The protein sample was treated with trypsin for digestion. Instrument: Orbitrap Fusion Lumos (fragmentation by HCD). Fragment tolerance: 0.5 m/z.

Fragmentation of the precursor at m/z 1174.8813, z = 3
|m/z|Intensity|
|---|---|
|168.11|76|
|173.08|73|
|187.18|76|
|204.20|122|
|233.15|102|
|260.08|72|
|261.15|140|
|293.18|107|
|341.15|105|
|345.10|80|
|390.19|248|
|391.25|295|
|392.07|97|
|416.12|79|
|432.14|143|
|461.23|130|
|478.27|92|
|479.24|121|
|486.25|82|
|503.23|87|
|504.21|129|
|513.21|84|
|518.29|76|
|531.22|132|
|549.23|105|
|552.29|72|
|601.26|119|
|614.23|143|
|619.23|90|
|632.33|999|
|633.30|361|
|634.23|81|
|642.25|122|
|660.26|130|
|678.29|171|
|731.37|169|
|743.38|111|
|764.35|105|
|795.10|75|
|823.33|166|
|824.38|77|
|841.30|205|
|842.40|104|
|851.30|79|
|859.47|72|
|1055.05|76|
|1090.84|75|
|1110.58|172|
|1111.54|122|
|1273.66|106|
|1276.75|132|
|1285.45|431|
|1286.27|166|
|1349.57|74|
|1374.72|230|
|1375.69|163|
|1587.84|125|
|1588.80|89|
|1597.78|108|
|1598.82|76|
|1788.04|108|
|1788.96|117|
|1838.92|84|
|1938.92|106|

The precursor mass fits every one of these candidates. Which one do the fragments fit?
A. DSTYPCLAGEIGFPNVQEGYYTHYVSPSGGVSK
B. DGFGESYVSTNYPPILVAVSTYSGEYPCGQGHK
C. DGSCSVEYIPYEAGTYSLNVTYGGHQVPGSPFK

The answer is DGSCSVEYIPYEAGTYSLNVTYGGHQVPGSPFK, option C. Matched b and y ions: 2 for A, 3 for B and 19 for C.

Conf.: 0.99
Matched peaks:
y3	391.25
y4	478.27
y6	632.33
y7	731.37
y8	859.47
y11	1110.58
y12	1273.66
y13	1374.72
y15	1587.84
y17	1788.04
y20^2	1055.05
y21^2	1090.84
y24^2	1285.45
b2	173.08
b3	260.08
b6	549.23
b7	678.29
b8	841.30
y4-NH3	461.23
y5-NH3	518.29
b4-H2O	345.10
b5-H2O	432.14
b6-H2O	531.22
b7-H2O	660.26
b8-H2O	823.33
y3+i	392.07
y6+i	633.30
b8-H2O+i	824.38
b8+i	842.40
y11+i	1111.54
y13+i	1375.69
y15+i	1588.80
y17+i	1788.96